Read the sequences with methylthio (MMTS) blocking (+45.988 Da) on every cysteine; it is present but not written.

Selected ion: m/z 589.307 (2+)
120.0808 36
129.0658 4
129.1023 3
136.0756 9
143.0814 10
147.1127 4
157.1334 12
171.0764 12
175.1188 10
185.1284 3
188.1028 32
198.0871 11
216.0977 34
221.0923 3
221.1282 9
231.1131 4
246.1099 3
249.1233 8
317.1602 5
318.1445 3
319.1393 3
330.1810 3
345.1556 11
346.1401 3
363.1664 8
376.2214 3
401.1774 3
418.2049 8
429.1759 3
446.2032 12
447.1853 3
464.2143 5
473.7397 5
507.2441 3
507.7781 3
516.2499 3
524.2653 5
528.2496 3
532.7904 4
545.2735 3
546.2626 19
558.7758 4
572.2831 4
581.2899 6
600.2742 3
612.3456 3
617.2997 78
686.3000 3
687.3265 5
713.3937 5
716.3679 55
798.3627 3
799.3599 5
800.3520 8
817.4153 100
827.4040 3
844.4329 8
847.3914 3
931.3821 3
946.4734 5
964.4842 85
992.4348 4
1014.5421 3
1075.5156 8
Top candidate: YGIMTHVTQK
Probability: 0.90
PTMs: none; Monoisotopic mass: 1176.5961 Da; Intensity explained: 8%; Cleavages seen: 7 of 9; Protein match: Apolipoprotein B-100 (Apob, Q7TMA5); Location: 263-272; Species: Rattus norvegicus; Residues the ladder does not order: H6-V7, T8-Q9
Fragment matches:
136.0756 → imm Y
844.4329 → y7
713.3937 → y6
147.1127 → y1
221.0923 → b2
507.7781 → y9 2+
507.2441 → b9-H2O 2+
1014.5421 → y9
516.2499 → b9 2+
612.3456 → y5
129.1023 → y1-H2O
376.2214 → y3
827.4040 → y7-NH3
Probably mixed in: NTFTVAQNER, 2+, precursor 590.29. Ions: y1 175.1188, b2 216.0977, b3 363.1664, y3 418.2049, b4 464.2143, y4 546.2626, y5 617.2997, y6 716.3679, y7 817.4153, y8 964.4842

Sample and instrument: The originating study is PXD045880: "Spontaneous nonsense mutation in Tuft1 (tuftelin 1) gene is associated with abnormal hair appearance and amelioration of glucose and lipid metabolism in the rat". Organism: Rattus norvegicus. Sample conditions: strain: BXH6 recombinant inbred; material: liver; genotype: wild type. The peptides result from digestion with trypsin. Spectra were acquired by HCD fragmentation; the instrument was Orbitrap Exploris 480.